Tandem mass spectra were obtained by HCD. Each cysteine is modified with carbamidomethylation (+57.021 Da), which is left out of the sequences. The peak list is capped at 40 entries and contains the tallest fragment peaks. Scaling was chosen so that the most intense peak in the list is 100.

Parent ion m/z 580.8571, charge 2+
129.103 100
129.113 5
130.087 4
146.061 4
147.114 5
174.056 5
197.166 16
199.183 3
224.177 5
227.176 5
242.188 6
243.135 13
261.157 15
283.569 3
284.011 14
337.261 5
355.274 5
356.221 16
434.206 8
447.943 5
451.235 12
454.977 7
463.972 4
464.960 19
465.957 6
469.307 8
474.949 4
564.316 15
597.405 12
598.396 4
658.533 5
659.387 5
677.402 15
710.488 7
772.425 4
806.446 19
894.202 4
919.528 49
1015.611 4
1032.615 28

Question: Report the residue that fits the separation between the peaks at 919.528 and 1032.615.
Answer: The gap equals 113.087 and corresponds to leucine or isoleucine (L/I), which has a residue mass of 113.084.

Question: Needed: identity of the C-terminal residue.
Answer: Lysine (K).

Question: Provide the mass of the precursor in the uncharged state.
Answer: With 1.00728 as the proton mass, (m/z − 1.00728) × 2 = 1159.700 Da.

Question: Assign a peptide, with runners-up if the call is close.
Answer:
1) KLIQ(+0.98)LFRNK (prob. 90%)

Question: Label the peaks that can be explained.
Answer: y1 at 147.114, y2 at 261.157, y4 at 564.316, y5 at 677.402, y6 at 806.446, y7 at 919.528, y8 at 1032.615, b2 at 242.188, b3 at 355.274, b5 at 597.405, y1-H2O at 129.103, y1-NH3 at 130.087, y8-NH3 at 1015.611, b2-H2O at 224.177, b3-H2O at 337.261, internal-LIQ(+0.98) at 356.221, immonium R at 129.113

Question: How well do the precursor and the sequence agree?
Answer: The computed m/z is 580.8611; the error is therefore -7.0 ppm.